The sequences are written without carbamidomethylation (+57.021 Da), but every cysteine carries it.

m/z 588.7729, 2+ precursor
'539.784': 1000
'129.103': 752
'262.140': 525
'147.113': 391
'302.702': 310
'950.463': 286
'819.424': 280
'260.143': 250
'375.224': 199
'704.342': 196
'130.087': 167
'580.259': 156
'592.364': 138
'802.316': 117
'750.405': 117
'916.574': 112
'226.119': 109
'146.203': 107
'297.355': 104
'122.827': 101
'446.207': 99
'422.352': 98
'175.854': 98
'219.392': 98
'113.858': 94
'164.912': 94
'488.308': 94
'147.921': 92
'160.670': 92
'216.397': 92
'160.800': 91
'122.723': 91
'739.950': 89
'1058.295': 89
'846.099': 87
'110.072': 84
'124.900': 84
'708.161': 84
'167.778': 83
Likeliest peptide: KMS[Phospho]FDIIDK
Match confidence: 99%
Formula: C49H82N11O18PS | Error: +1.3 ppm | Cleavages seen: 6 of 8 | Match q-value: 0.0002 | From protein: SURP and G-patch domain-containing protein 2 (SUGP2, Q8IX01) | Order taken from the database: K1-M2, F4-D5
Fragment annotation: 147.11 y1, 262.14 y2, 375.22 y3, 488.31 y4, 750.41 y6, 260.14 b2, 802.32 b6, 129.10 y1-H2O, 130.09 y1-NH3, 819.42 y7-H3PO4, 950.46 y8-H3PO4, 704.34 b6-H3PO4, 539.78 prec-H3PO4(2+), 580.26 prec-NH3(2+)

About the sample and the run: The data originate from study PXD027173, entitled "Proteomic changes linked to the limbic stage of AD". Species: Homo sapiens. Digestion enzyme: trypsin. Fragment spectra were generated by HCD and measured on Q Exactive HF.